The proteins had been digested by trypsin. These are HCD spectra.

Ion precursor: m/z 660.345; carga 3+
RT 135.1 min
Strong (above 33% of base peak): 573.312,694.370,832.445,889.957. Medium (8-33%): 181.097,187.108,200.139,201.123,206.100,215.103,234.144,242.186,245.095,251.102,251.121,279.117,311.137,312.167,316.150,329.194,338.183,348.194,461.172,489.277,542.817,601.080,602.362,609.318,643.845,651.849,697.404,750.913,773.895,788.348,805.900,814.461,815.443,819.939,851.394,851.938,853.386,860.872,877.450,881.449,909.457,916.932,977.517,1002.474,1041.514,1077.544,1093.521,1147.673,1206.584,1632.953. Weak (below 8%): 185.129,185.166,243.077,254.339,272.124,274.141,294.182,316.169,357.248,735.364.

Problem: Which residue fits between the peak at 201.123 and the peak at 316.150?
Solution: The residue matching the gap of 115.027 is aspartate (D), residue mass 115.027.

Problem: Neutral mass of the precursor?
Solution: Using (m/z − 1.00728) × 3, the mass is 1978.013 Da.

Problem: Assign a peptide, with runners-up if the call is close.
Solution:
1. TVDYLTSDRLIEPFPGR (firm)

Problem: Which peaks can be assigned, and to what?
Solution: 187.108 -> internal VD-CO, 201.123 -> b2+, 215.103 -> internal VD, 312.167 -> y3-NH3+, 316.150 -> b3+, 329.194 -> y3+, 542.817 -> y9++, 573.312 -> y5+, 643.845 -> y11++, 694.370 -> y12++, 750.913 -> y13++, 815.443 -> y7+, 832.445 -> y14++, 881.449 -> y15-NH3++, 889.957 -> y15++
Looks chimeric with: VTHLFVPM[+15.9949]ASGAM[+15.9949]ISGIGR (3+), giving 338.183 -> b3+, 489.277 -> y5+, 602.362 -> y6+, 697.404 -> b6+, 877.450 -> y9+